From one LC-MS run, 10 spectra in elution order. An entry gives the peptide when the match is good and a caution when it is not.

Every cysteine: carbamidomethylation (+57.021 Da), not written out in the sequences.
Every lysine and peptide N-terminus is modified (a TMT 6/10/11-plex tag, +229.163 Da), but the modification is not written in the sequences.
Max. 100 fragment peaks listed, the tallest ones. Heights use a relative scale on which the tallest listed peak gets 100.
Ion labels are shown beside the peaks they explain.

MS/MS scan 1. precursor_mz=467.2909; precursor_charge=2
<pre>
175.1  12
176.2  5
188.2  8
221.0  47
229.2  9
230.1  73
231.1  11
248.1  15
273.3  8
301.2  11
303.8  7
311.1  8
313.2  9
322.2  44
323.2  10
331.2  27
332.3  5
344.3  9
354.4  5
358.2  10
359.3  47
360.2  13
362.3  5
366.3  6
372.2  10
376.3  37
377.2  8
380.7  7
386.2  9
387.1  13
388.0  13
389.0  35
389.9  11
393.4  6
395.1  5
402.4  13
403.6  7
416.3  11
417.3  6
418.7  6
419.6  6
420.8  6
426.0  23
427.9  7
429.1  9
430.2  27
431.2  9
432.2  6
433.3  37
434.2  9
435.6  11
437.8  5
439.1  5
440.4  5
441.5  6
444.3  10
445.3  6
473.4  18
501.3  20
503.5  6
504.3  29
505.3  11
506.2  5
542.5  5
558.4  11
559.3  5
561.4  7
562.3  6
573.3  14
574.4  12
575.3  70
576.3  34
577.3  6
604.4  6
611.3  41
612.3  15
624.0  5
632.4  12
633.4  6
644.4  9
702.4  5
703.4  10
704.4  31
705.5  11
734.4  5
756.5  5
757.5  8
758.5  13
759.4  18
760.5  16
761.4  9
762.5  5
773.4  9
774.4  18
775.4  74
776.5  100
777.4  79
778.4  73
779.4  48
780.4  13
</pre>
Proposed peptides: no peptide assigned
Observed mass: 932.567 Da

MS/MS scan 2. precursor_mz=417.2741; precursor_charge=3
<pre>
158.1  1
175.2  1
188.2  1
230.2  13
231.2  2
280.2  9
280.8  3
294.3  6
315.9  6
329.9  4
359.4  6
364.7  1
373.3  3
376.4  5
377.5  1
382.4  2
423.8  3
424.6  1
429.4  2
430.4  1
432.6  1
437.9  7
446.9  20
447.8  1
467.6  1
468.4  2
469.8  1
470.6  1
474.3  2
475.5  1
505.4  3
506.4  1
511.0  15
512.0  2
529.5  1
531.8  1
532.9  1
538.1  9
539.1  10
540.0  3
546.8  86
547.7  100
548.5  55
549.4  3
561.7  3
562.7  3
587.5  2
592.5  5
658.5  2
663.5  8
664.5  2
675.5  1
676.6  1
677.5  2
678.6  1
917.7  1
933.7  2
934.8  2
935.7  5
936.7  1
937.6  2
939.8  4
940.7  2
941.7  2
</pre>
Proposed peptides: none found
Observed mass: 1248.800 Da

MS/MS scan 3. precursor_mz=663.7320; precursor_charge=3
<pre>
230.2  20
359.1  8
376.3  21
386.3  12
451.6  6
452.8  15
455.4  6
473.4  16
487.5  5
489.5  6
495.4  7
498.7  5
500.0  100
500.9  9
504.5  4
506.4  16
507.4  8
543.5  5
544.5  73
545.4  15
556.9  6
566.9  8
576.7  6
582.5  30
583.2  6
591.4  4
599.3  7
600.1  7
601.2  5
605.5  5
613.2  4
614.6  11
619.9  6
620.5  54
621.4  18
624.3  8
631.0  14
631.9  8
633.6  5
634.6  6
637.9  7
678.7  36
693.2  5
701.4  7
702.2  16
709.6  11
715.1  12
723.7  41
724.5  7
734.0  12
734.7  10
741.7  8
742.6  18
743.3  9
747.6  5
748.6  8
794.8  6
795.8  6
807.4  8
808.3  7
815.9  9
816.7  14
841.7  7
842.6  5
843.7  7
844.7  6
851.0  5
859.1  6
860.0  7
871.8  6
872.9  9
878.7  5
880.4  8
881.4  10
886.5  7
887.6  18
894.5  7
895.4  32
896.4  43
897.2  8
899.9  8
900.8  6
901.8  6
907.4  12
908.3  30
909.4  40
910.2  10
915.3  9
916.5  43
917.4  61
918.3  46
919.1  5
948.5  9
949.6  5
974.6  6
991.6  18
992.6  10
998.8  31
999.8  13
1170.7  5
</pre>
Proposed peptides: no reliable match
Observed mass: 1988.174 Da

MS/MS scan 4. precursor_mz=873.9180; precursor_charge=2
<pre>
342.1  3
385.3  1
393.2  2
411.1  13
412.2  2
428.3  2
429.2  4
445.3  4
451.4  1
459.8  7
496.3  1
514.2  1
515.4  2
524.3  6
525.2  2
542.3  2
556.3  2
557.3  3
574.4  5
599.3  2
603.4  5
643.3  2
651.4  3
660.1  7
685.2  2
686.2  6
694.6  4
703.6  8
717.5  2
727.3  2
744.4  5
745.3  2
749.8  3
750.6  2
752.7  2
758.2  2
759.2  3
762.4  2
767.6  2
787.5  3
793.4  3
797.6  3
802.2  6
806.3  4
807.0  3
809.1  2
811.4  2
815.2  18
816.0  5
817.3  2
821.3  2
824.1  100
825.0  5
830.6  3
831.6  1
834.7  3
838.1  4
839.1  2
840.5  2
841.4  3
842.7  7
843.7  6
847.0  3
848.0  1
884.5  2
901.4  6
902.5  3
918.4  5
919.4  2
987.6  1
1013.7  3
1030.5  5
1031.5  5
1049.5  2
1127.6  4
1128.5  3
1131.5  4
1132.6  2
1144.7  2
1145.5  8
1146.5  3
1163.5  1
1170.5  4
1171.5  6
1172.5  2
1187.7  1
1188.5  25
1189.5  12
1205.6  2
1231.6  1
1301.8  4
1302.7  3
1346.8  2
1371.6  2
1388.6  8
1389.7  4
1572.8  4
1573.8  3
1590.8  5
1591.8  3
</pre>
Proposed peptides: unknown
Observed mass: 1745.821 Da

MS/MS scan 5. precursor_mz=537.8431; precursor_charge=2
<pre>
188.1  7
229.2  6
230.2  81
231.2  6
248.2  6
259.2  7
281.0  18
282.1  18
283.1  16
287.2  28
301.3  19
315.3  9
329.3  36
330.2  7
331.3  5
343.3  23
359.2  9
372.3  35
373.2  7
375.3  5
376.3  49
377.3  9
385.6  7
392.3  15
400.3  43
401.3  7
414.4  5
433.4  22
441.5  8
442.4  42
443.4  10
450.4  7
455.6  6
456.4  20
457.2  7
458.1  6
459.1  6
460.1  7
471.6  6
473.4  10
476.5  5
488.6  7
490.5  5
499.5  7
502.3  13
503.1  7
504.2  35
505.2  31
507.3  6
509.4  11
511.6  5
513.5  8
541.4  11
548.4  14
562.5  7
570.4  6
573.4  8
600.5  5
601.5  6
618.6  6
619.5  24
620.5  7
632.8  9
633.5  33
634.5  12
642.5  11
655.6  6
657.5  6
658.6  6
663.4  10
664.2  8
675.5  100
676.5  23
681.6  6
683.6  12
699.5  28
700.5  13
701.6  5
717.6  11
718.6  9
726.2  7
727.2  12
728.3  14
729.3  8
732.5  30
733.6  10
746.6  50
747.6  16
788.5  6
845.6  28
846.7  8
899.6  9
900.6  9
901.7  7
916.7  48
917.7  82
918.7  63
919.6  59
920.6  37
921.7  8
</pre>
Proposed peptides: no peptide assigned
Observed mass: 1073.672 Da

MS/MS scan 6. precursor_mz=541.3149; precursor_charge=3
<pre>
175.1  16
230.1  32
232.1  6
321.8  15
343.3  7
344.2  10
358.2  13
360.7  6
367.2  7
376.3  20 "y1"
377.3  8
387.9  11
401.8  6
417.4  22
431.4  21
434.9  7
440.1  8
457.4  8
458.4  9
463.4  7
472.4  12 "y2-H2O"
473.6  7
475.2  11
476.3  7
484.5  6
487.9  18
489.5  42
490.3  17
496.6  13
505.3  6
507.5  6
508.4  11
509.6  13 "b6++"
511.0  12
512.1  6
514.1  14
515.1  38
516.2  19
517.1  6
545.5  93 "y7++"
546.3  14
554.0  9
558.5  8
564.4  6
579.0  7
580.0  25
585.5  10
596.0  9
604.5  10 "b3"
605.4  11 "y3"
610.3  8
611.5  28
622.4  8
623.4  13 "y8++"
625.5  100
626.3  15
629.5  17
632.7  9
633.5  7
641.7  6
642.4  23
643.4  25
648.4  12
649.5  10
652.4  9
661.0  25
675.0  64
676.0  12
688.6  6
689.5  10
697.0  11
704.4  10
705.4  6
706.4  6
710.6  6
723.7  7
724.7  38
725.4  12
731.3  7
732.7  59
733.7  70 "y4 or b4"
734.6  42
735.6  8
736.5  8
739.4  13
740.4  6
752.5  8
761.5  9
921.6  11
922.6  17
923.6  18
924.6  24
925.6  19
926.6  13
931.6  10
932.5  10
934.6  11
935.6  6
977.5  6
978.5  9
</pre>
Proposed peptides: {"FRAERQDNK": 0.40, "QASLIRSFSVER": 0.10, "anything else": 0.50}
Observed mass: 1620.923 Da

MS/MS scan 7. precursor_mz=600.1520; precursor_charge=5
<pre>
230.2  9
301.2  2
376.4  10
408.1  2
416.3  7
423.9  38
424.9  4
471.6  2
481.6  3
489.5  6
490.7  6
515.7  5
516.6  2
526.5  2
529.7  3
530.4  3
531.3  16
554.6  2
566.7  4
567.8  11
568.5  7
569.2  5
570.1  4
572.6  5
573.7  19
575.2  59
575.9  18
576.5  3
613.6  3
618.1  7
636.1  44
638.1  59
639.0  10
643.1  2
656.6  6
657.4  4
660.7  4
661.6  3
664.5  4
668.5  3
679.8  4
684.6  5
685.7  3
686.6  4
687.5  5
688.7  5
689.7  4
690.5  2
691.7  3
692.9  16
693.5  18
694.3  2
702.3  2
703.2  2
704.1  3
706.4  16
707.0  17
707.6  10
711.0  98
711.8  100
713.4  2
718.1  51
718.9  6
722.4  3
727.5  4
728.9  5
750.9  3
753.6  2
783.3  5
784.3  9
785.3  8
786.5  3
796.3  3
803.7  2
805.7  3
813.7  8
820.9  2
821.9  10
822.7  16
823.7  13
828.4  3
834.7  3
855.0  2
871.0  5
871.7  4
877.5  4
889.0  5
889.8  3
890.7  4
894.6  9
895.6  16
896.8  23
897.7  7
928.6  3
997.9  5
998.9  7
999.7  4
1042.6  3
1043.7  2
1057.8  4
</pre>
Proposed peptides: no reliable match
Observed mass: 2995.724 Da

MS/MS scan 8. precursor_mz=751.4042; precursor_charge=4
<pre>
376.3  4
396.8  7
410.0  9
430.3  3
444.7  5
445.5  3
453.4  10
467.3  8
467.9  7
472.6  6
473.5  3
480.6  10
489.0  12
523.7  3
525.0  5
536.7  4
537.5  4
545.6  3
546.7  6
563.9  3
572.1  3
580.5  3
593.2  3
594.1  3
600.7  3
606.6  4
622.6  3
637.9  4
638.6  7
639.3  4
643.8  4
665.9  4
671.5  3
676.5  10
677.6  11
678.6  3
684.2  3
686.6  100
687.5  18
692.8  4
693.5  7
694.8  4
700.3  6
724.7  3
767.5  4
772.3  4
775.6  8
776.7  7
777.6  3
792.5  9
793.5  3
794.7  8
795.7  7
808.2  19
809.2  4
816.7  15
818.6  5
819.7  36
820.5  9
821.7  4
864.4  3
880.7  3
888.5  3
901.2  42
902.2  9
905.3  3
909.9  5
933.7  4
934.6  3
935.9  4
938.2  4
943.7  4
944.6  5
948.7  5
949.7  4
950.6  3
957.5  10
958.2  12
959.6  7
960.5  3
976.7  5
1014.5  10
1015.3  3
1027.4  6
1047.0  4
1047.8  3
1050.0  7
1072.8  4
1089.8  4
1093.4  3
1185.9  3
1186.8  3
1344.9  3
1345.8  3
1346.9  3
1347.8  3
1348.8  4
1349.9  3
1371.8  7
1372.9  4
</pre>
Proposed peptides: none found
Observed mass: 3001.588 Da

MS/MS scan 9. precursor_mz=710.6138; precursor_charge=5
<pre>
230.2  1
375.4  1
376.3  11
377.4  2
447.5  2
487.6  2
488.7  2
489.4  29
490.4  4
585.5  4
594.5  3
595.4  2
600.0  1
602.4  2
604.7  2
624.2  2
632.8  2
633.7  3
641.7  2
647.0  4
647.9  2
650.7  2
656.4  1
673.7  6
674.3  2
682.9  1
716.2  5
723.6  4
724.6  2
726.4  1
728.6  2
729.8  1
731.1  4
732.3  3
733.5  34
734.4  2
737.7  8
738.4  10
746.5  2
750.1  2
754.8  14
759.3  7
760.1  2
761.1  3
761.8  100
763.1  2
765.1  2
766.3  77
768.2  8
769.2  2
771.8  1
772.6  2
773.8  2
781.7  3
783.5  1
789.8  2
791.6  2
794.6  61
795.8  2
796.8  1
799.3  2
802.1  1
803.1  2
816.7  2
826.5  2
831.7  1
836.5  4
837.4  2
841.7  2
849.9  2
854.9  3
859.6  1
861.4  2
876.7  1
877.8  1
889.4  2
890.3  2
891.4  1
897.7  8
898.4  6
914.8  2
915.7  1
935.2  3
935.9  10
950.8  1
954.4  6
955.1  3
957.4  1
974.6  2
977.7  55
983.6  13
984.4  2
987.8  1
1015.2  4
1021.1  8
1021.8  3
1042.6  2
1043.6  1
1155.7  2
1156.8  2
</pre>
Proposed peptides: unknown
Observed mass: 3548.033 Da

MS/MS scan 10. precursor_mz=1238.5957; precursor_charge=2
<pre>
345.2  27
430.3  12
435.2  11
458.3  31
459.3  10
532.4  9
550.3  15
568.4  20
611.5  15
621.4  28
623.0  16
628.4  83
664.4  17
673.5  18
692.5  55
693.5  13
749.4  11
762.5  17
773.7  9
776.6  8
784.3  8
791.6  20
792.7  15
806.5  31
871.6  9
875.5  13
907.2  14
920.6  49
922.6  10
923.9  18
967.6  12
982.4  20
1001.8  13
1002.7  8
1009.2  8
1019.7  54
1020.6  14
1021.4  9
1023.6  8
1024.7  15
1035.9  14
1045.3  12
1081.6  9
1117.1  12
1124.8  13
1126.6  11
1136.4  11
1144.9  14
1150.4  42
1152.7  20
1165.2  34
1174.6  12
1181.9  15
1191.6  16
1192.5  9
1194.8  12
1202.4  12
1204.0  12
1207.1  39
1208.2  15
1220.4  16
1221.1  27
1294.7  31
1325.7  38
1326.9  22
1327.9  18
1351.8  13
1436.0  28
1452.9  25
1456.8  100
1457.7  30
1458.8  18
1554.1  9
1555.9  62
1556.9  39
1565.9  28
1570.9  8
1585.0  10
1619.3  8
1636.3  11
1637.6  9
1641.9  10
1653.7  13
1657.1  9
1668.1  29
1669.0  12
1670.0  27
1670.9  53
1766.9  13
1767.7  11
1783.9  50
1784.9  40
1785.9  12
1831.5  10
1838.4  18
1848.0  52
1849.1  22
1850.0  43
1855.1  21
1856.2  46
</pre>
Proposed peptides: none found
Observed mass: 2475.177 Da

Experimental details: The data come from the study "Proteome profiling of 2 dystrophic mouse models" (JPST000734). Sampled organism(s): Mus musculus. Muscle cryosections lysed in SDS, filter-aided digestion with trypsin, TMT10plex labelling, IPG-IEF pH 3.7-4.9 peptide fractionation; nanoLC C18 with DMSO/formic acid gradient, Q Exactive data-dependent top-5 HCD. Experimental condition: strain: C57BL/6 background; material: tibialis anterior muscle; health: mixed: healthy and Duchenne muscular dystrophy models; time: 80 weeks of age; multiplexed genotypes: wild type, mdx, mdx52 (3 mice each). Proteolysis was carried out with trypsin. Measured on Q Exactive (CID). The fragment scans are low resolution (about ±0.5 m/z).